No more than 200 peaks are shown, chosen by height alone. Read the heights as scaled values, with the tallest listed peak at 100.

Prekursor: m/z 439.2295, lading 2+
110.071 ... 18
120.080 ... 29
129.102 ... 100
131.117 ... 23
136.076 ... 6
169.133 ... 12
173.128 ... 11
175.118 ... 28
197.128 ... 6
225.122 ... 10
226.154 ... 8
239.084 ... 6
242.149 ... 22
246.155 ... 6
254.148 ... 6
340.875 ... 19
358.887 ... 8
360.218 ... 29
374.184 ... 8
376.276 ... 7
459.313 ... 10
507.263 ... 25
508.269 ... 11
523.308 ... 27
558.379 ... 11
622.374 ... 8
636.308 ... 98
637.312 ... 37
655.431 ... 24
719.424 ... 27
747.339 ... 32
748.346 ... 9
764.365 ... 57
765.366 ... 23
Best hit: IQENFAR
Posterior probability: 99%
Mods: none; Elemental formula: C38H60N12O12; Monoisotopic mass: 876.4454 Da; Precursor error: -1.0 ppm; Intensity explained: 51%; Backbone bonds with an ion: 5 of 6; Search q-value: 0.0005; Protein: Chaperone protein ClpB (clpB, Q9KU18); Residues: 725-731; Protein's organism: Vibrio cholerae; Order taken from the database: N4-F5
Interpreted peaks:
| m/z | ion |
|---|---|
| 175.118 | y1 |
| 246.155 | y2 |
| 507.263 | y4 |
| 636.308 | y5 |
| 764.365 | y6 |
| 242.149 | b2 |
| 747.339 | y6-NH3 |
| 225.122 | b2-NH3 |
| 120.080 | Imm-F |
| 508.269 | y4 M+1 |
| 637.312 | y5 M+1 |
| 748.346 | y6-NH3 M+1 |
| 765.366 | y6 M+1 |

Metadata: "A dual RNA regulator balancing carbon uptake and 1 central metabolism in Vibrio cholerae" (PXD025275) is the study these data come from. Sample from Vibrio cholerae O1 biovar El Tor str. N16961. Sample details: material: cell lysate immunoprecipitate; genotype: wild type with SPA-tagged vcdP over-expression plasmid; treatment: anti-FLAG pull-down; medium: LB; time: mid-log phase. Proteins were subjected to digestion with trypsin. Peptides were fragmented with HCD and the spectra were recorded on Q Exactive Plus.